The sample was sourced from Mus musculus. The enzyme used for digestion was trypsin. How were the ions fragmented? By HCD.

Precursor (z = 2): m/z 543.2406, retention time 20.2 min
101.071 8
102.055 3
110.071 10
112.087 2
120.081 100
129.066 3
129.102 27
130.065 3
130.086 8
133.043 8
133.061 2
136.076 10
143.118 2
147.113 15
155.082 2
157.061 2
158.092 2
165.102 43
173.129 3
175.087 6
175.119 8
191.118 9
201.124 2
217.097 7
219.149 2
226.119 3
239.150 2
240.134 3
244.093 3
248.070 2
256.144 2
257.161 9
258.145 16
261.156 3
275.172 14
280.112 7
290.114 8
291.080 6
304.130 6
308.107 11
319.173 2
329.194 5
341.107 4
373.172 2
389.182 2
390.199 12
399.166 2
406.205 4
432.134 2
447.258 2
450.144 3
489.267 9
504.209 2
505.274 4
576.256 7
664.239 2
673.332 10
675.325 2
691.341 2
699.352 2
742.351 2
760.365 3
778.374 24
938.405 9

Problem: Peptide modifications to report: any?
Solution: Yep: carbamidomethylation on C2 and oxidation on W4.

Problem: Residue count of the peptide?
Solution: Length: 8 residues.

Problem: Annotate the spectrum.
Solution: 147.113 y1 +K | 275.172 y2 +Q | 390.199 y3 +D | 489.267 y4 +V | 691.341 y5 +W(+15.99) | 778.374 y6 +S | 938.405 y7 +C(+57.02) | 308.107 b2 +FC(+57.02) | 129.102 y1-H2O | 130.086 y1-NH3 | 257.161 y2-H2O | 258.145 y2-NH3 | 373.172 y3-NH3 | 673.332 y5-H2O | 760.365 y6-H2O | 280.112 a2 | 244.093 internal-DQ | 248.070 internal-C(+57.02)S | 290.114 internal-SW(+15.99) | 389.182 internal-SW(+15.99)V | 432.134 internal-C(+57.02)SW(+15.99)-H2O | 450.144 internal-C(+57.02)SW(+15.99) | 504.209 internal-SW(+15.99)VD | 101.071 imm. Q | 120.081 imm. F | 133.043 imm. C(cam)

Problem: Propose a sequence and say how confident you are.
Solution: FC(+57.02)SW(+15.99)VDQK
Estimated confidence: strong, 90%

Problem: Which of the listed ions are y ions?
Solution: y1, y2, y3, y4, y5, y6 and y7.

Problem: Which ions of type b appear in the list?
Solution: b2.

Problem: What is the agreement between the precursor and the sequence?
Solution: The theoretical m/z is 543.2397, which gives an error of +1.7 ppm.

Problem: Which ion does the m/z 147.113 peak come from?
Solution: The peak at m/z 147.113 belongs to y1, i.e. the last residue (K), charge 1+.